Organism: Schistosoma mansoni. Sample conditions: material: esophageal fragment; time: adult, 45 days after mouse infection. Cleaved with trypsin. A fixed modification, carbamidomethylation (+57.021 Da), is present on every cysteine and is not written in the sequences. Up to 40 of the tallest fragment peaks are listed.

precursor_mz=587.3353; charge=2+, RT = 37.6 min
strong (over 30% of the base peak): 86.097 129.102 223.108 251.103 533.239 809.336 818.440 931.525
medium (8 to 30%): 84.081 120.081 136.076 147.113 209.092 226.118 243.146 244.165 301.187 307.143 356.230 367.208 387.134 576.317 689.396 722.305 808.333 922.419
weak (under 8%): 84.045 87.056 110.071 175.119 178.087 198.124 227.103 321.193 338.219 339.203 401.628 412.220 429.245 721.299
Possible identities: {"NKLEIFQGPK": "99%"}
Modifications: none; Intensity explained: 49%; Backbone bonds with an ion: 8 of 9; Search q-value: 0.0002; Stretches of unproven order: N1-K2
Assignments:
mz,ion
147.113,y1
244.165,y2
301.187,y3
429.245,y4
576.317,y5
689.396,y6
818.440,y7
931.525,y8
243.146,b2
356.230,b3
129.102,y1-H2O
412.220,y4-NH3
226.118,b2-NH3
338.219,b3-H2O
339.203,b3-NH3
87.056,a1
84.045,imm E-H2O
84.081,imm K-NH3
86.097,imm L/I
120.081,imm F